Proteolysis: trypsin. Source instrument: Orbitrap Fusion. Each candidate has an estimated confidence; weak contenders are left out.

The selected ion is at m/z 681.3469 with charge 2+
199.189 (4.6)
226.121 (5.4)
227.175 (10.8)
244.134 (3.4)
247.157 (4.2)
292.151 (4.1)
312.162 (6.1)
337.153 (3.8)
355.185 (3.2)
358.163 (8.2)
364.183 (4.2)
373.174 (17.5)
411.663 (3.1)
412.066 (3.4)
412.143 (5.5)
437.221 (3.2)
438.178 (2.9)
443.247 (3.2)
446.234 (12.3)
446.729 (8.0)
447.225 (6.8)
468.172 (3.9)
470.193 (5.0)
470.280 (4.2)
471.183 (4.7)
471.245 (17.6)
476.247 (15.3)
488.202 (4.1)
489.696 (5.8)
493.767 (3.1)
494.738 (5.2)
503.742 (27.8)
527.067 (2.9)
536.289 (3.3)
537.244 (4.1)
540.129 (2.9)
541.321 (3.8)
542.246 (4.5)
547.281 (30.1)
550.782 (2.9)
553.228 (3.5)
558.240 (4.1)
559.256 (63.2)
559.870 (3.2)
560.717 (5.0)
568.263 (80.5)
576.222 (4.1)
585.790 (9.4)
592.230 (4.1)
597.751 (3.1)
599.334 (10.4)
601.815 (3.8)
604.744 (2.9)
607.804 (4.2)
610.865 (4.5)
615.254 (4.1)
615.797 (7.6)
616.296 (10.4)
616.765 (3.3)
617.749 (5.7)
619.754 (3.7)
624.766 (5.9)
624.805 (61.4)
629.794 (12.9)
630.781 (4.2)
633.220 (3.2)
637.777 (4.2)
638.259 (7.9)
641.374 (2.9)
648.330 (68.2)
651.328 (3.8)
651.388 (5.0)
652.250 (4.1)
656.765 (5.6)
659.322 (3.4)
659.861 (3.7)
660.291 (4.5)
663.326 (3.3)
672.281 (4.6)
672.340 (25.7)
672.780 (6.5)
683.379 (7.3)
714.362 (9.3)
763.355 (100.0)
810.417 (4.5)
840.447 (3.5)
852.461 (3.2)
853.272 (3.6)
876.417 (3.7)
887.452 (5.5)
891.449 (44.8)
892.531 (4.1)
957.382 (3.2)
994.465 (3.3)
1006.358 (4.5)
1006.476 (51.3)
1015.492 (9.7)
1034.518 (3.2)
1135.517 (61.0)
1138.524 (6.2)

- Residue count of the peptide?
  Residue count: 12.

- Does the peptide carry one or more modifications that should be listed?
  The answer is no.

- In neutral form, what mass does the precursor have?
  The neutral mass is 1360.679 Da, from (m/z − 1.00728) × 2.

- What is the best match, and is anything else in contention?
  1. LIEDKDTAETAR (confidence 0.99)

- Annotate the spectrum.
  227.175 b2, 358.163 int. IED, 373.174 y7-18^2+, 437.221 y8-18^2+, 443.247 a4, 471.245 b4, 476.247 y4, 494.738 y9-18^2+, 503.742 y9^2+, 547.281 y5, 559.256 y10-18^2+, 568.263 y10^2+, 599.334 b5, 615.797 y11-18^2+, 616.296 y11-17^2+, 624.805 y11^2+, 648.330 y6, 672.340 precursor-18^2+, 714.362 b6, 763.355 y7, 891.449 y8, 1006.476 y9, 1015.492 b9, 1135.517 y10

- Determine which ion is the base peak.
  The ion at m/z 763.355 is y7, corresponding to the last 7 residues (DTAETAR), charge 1+.